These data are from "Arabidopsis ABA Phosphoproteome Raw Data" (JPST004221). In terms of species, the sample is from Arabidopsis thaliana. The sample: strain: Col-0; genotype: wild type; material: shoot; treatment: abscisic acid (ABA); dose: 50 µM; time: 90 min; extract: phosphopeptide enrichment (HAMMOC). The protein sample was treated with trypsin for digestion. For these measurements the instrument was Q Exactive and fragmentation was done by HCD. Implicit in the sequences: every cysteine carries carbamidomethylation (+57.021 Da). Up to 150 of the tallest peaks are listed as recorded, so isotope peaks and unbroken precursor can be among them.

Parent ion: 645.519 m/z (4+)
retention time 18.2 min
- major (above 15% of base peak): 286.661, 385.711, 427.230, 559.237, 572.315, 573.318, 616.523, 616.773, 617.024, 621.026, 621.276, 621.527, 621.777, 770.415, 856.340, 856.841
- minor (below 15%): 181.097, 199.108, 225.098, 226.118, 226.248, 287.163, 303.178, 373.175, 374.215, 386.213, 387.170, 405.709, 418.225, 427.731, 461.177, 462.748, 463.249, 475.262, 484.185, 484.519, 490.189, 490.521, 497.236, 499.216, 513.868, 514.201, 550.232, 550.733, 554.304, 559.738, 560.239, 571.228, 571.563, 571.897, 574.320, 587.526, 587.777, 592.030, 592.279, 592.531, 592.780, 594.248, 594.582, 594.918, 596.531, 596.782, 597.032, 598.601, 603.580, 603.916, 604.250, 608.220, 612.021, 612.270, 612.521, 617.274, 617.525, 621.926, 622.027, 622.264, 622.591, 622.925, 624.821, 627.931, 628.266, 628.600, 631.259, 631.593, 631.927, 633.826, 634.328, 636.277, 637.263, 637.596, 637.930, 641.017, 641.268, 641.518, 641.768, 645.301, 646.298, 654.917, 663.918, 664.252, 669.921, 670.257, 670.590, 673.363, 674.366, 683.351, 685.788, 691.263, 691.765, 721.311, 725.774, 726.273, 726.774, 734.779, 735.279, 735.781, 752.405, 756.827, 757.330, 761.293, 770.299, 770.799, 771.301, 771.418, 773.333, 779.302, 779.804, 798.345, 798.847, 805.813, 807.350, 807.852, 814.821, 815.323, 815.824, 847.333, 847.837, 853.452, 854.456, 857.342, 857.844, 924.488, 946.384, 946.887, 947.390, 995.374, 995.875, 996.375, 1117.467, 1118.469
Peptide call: HSHHHHSSST[+79.9663]PSSAAT[+79.9663]PTPTAGAR
Chance of being right: 40%
Other candidates: HSHHHHSS[+79.9663]STPSSAAT[+79.9663]PTPTAGAR - 30%; HSHHHHSSS[+79.9663]TPSSAAT[+79.9663]PTPTAGAR - 20%; HSHHHHS[+79.9663]SSTPSSAAT[+79.9663]PTPTAGAR - 5%
The site of the modification is ambiguous.
Measured neutral mass: 2578.047 Da
Peak labels (top candidate):
mz,ion
181.097,internal-PT-H2O
199.108,internal-PT
225.098,b(2)+
286.661,y(6)++
287.163,y(6)++ 13C
303.178,y(3)+
374.215,y(4)+
385.711,y(8)++
386.213,y(8)++ 13C
387.170,b(6)++
427.230,y(9)-H3PO4++
427.731,y(9)-H3PO4++ 13C
462.748,y(10)-H3PO4++
463.249,y(10)-H3PO4++ 13C
475.262,y(5)+
499.216,b(4)+
554.304,y(6)-H2O+
559.237,b(10)-H3PO4++
559.738,b(10)-H3PO4++ 13C
560.239,b(10)-H3PO4++ 13C2
572.315,y(6)+
573.318,y(6)+ 13C
574.320,y(6)+ 13C2
608.220,b(10)++
621.026,precursor-H3PO4++++
621.276,precursor-H3PO4++++ 13C
621.527,precursor-H3PO4++++ 13C2
621.777,precursor-H3PO4++++ 13C3
633.826,y(14)-H3PO4++
634.328,y(14)-H3PO4++ 13C
636.277,b(5)+
641.017,precursor-H2O++++
641.268,precursor-NH3++++
641.518,precursor-NH3++++ 13C
641.768,precursor-NH3++++ 13C2
669.921,b(18)+++
670.257,b(18)+++ 13C
670.590,b(18)+++ 13C2
673.363,y(7)+
674.366,y(7)+ 13C
691.263,b(12)-H2O++
691.765,b(12)-H2O++ 13C
734.779,b(13)-H2O++
735.279,b(13)-H2O++ 13C
735.781,b(13)-H2O++ 13C2
752.405,y(8)-H2O+
770.299,b(14)-H2O++
770.415,y(8)+
770.799,b(14)-H2O++ 13C
771.301,b(14)-H2O++ 13C2
771.418,y(8)+ 13C
773.333,b(6)+
779.302,b(14)++
779.804,b(14)++ 13C
805.813,b(15)-H2O++
814.821,b(15)++
815.323,b(15)++ 13C
815.824,b(15)++ 13C2
853.452,y(9)-H3PO4+
854.456,y(9)-H3PO4+ 13C
856.340,b(16)-H3PO4++
856.841,b(16)-H3PO4++ 13C
857.342,b(16)-H3PO4++ 13C2
857.844,b(16)-H3PO4++ 13C3
924.488,y(10)-H3PO4+
995.374,b(18)-H2O++
995.875,b(18)-H2O++ 13C
996.375,b(18)-H2O++ 13C2
1117.467,b(10)-H3PO4+
1118.469,b(10)-H3PO4+ 13C